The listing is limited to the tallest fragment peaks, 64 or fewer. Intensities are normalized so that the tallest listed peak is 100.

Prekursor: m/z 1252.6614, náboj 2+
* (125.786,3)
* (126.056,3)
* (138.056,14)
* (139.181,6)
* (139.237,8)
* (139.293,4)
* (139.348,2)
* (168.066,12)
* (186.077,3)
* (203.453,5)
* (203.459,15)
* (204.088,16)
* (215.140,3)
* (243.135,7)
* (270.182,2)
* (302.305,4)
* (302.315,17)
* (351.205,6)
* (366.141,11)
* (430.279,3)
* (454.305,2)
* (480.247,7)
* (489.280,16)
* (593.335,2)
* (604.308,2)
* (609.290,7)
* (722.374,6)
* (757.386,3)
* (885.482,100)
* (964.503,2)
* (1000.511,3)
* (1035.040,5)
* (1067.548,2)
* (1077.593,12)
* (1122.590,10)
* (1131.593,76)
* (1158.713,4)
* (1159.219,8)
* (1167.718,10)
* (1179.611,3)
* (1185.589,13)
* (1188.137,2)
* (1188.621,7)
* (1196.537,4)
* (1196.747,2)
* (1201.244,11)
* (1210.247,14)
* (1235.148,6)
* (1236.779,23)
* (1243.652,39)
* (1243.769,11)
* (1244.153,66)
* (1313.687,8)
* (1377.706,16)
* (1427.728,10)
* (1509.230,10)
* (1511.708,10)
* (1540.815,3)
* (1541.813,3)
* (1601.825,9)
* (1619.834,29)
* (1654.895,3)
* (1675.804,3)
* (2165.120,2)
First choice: ELPPGVEELLNKGQDPLADRGEK 99%
Modifications: none | Formula: C108H178N30O38 | Mass error: +6.6 ppm | Share of listed intensity explained: 61% | Cleavages seen: 14 of 22 | Taxon: Bos taurus | Residues the ladder does not order: P4-V6, E8-L9, G13-Q14, P16-A18, R20-E22
Marked peaks: 215.14 [a2] | 243.14 [b2] | 351.21 [internal-PPGV] | 480.25 [internal-PPGVE] | 489.28 [y4] | 593.34 [b6] | 604.31 [y5] | 609.29 [internal-PPGVEE] | 722.37 [b7] | 885.48 [y8] | 964.50 [b9] | 1000.51 [y9] | 1077.59 [b10] | 1122.59 [y21-18^2] | 1131.59 [y21^2] | 1179.61 [b22^2] | 1185.59 [y11] | 1188.14 [y22^2] | 1243.65 [precursor-18^2] | 1244.15 [precursor-17^2] | 1313.69 [y12] | 1427.73 [y13] | 1540.82 [y14] | 1541.81 [y14 13C] | 1601.83 [b15-18] | 1619.83 [b15] | 2165.12 [y20]

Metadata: Sample from Bos taurus. Recorded for this sample: material: in vitro matured oocytes (pool of 200). Cleaved with trypsin. Spectra from Q Exactive.